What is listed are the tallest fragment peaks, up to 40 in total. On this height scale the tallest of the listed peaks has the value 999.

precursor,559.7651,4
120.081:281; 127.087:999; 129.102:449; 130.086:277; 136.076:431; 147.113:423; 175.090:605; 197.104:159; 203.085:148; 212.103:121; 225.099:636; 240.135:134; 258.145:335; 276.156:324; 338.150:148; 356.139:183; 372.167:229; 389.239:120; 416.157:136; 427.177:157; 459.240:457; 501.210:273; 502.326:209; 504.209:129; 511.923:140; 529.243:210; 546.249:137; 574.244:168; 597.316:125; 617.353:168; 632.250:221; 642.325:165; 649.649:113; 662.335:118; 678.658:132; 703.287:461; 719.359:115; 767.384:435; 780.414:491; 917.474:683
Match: AMSHFEPNEYIHYDLLEK
Estimated probability: 99%
Chemical formula: C102H146N24O31S | Matched intensity: 83% | Taxon: Homo sapiens
Fragment matches:
m/z 147.113: y1
m/z 276.156: y2
m/z 389.239: y3
m/z 502.326: y4
m/z 617.353: y5
m/z 780.414: y6
m/z 917.474: y7
m/z 459.240: y7^2+
m/z 597.316: y9^2+
m/z 767.384: y12^2+
m/z 511.923: y12^3+
m/z 649.649: y15^3+
m/z 678.658: y16^3+
m/z 203.085: b2
m/z 427.177: b4
m/z 574.244: b5
m/z 703.287: b6
m/z 129.102: y1-H2O
m/z 130.086: y1-NH3
m/z 258.145: y2-H2O
m/z 175.090: a2
m/z 546.249: a5
m/z 197.104: internal SH-CO
m/z 212.103: internal PN
m/z 225.099: internal SH
m/z 356.139: internal MSH
m/z 372.167: internal SHF
m/z 416.157: internal HYD
m/z 501.210: internal SHFE
m/z 504.209: internal PNEY
m/z 529.243: internal IHYD
m/z 120.081: F immonium
m/z 136.076: Y immonium

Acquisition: The origin of the sample is Homo sapiens. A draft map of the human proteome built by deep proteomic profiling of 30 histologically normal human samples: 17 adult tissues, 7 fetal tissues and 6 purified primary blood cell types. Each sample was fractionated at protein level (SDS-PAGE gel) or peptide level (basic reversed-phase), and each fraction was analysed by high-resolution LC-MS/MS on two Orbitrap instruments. Fragmentation: HCD.